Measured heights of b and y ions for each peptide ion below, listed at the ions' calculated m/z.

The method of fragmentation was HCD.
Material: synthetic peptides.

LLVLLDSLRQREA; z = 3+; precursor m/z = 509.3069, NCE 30
[227.1754, 0.160] "b2"; [326.2438, 0.030] "b3"; [430.2408, 0.090] "y7^2"; [487.7543, 0.030] "y8^2"; [544.2964, 0.140] "y9^2"; [600.8384, 0.360] "y10^2"
[650.3726, 1.000] "y11^2"; [706.9146, 0.200] "y12^2"

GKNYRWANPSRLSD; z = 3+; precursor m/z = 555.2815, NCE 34
[134.0448, 0.020] "y1"; [186.1237, 0.130] "b2"; [221.0768, 0.020] "y2"; [300.1666, 0.030] "b3"; [337.6770, 0.130] "y6^2"; [403.2088, 0.020] "b6^2"
[438.7274, 0.040] "b7^2"; [490.2620, 0.020] "y4"; [495.7488, 0.050] "b8^2"; [544.2752, 0.020] "b9^2"; [577.2940, 0.090] "y5"; [601.3073, 0.060] "y10^2"
[619.3311, 0.040] "b5"; [665.8418, 0.020] "b11^2"; [674.3468, 0.420] "y6"; [682.8389, 0.250] "y11^2"; [739.8604, 1.000] "y12^2"; [765.8998, 0.020] "b13^2"
[788.3897, 0.100] "y7"; [859.4268, 0.040] "y8"; [876.4475, 0.040] "b7"; [990.4904, 0.050] "b8"; [1045.5061, 0.040] "y9"

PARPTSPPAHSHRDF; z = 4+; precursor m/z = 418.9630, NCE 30
[163.1028, 0.020] "b3^2"; [166.0863, 0.050] "y1"; [169.0972, 0.040] "b2"; [211.6292, 0.010] "b4^2"; [262.1530, 0.090] "b5^2"; [281.1132, 0.010] "y2"
[287.6403, 0.080] "y4^2"; [305.6690, 0.260] "b6^2"; [325.1983, 0.090] "b3"; [331.1562, 0.220] "y5^2"; [338.1823, 0.100] "b10^3"; [354.1954, 0.480] "b7^2"
[355.1738, 0.080] "y9^3"; [367.1930, 0.050] "b11^3"; [399.6857, 0.350] "y6^2"; [402.7218, 0.250] "b8^2"; [435.2043, 0.060] "y7^2"; [437.2143, 0.110] "y3"
[438.2403, 0.250] "b9^2"; [450.2180, 0.040] "y12^3"; [464.9130, 0.010] "b13^3"; [483.7307, 0.350] "y8^2"; [502.2516, 0.120] "y13^3"; [503.2553, 0.020] "b14^3"
[506.7698, 0.030] "b10^2"; [523.2987, 0.050] "b5"; [525.9307, 1.000] "y14^3"; [532.2570, 0.510] "y9^2"; [574.2732, 0.300] "y4"; [575.7731, 0.070] "y10^2"
[610.3307, 0.320] "b6"; [626.2969, 0.020] "y11^2"; [661.3052, 0.660] "y5"; [674.8233, 0.050] "y12^2"; [707.3835, 0.030] "b7"; [798.3641, 0.140] "y6"
[869.4012, 0.080] "y7"; [875.4734, 0.060] "b9"; [966.4540, 0.080] "y8"

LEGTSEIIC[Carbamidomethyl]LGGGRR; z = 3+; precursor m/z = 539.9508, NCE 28
[243.1339, 0.140] "b2"; [300.1554, 0.010] "b3"; [444.7452, 0.020] "y8^2"; [501.2873, 0.030] "y9^2"; [565.8086, 0.030] "y10^2"; [609.3246, 0.100] "y11^2"
[659.8484, 0.050] "y12^2"; [688.3592, 1.000] "y13^2"; [752.8805, 0.290] "y14^2"

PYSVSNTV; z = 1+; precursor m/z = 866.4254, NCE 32
[219.1339, 0.060] "y2"; [261.1234, 0.520] "b2"; [348.1554, 1.000] "b3"; [420.2089, 0.060] "y4"; [447.2238, 0.180] "b4"; [534.2559, 0.160] "b5"
[648.2988, 0.130] "b6"; [749.3464, 0.080] "b7"

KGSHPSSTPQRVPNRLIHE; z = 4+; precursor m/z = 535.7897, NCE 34
[148.0604, 0.987] "y1"; [186.1237, 0.111] "b2"; [205.6110, 0.062] "b4^2"; [273.1557, 0.074] "b3"; [285.1194, 0.728] "y2"; [297.6534, 0.086] "b6^2"
[391.6932, 0.025] "b8^2"; [398.2034, 0.062] "y3"; [410.2146, 0.963] "b4"; [439.7458, 0.025] "y7^2"; [453.5932, 0.099] "y11^3"; [507.2674, 0.012] "b5"
[511.2875, 0.025] "y4"; [543.9571, 0.086] "b15^3"; [545.2971, 0.025] "y14^3"; [567.3306, 0.037] "y9^2"; [577.6481, 0.543] "y15^3"; [581.6518, 0.037] "b16^3"
[594.2994, 0.012] "b6"; [619.3465, 0.099] "b17^3"; [623.3344, 0.111] "y16^3"; [631.3598, 0.037] "y10^2"; [665.0328, 0.062] "b18^3"; [667.3886, 0.062] "y5"
[679.8862, 0.703] "y11^2"; [730.4100, 0.185] "y12^2"; [773.9261, 0.605] "y13^2"; [817.4421, 0.963] "y14^2"; [865.9684, 1.000] "y15^2"; [878.4843, 0.123] "y7"
[977.5527, 0.049] "y8"

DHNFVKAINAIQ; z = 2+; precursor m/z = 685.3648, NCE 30
[147.0764, 1.000] "y1"; [253.0931, 0.330] "b2"; [260.1605, 0.200] "y2"; [367.1360, 0.090] "b3"; [514.2045, 0.150] "b4"; [555.7881, 0.240] "b10^2"
[612.3302, 0.080] "b11^2"; [613.2729, 0.220] "b5"; [627.8513, 0.050] "y11^2"; [741.3679, 0.060] "b6"; [812.4050, 0.070] "b7"; [925.4890, 0.130] "b8"
[1110.5691, 0.180] "b10"; [1117.6365, 0.060] "y10"; [1223.6531, 0.100] "b11"

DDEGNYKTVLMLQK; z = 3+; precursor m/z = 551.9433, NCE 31
[147.1128, 0.280] "y1"; [231.0612, 0.880] "b2"; [260.1516, 0.030] "y4^2"; [275.1714, 0.270] "y2"; [316.6936, 0.070] "y5^2"; [360.1038, 0.090] "b3"
[388.2554, 0.410] "y3"; [417.1252, 0.010] "b4"; [462.1907, 0.030] "b8^2"; [480.7992, 0.060] "y8^2"; [519.2960, 0.620] "y4"; [531.1682, 0.030] "b5"
[562.3308, 0.090] "y9^2"; [619.3523, 0.100] "y10^2"; [632.3800, 0.860] "y5"; [647.8630, 0.910] "y11^2"; [694.2314, 0.070] "b6"; [712.3843, 1.000] "y12^2"
[731.4484, 0.220] "y6"; [769.8978, 0.190] "y13^2"; [822.3264, 0.020] "b7"; [832.4961, 0.440] "y7"; [923.3741, 0.150] "b8"; [960.5911, 0.110] "y8"
[1022.4425, 0.050] "b9"; [1123.6544, 0.030] "y9"; [1135.5266, 0.010] "b10"